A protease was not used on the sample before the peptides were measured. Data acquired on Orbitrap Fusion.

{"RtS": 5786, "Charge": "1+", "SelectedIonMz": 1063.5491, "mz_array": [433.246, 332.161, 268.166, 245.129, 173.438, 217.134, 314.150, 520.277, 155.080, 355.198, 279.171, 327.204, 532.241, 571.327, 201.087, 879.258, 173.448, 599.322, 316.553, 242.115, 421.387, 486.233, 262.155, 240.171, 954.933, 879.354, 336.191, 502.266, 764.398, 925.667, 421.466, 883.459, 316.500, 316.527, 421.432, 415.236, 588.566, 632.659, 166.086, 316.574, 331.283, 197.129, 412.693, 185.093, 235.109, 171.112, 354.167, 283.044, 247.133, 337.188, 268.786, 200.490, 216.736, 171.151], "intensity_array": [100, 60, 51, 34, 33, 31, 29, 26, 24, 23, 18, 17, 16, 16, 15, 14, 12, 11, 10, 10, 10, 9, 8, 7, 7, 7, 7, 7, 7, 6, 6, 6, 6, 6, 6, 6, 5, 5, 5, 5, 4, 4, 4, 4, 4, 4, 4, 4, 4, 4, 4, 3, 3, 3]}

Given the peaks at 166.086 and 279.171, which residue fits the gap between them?
Observed 113.085, residue mass 113.084, matched to leucine or isoleucine (L/I).

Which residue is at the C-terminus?
Phenylalanine (F).

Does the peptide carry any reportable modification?
The answer is no.

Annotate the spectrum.
433.246 y4, 332.161 int(PFS), 268.166 int(PGL), 314.150 int(PFS-H2O), 520.277 y5, 355.198 int(SPGL), 279.171 y2, 201.087 b2, 599.322 int(PFSPGL), 242.115 int(SPG), 486.233 int(PFSPG), 336.191 y3, 502.266 y5-H2O, 764.398 y7, 415.236 y4-H2O, 166.086 y1

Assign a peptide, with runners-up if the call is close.
AEVPFSPGLF
Est. probability: 99%
Runners-up: none found

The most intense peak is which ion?
m/z 433.246 is y4: the last 4 residues (PGLF), charge 1+.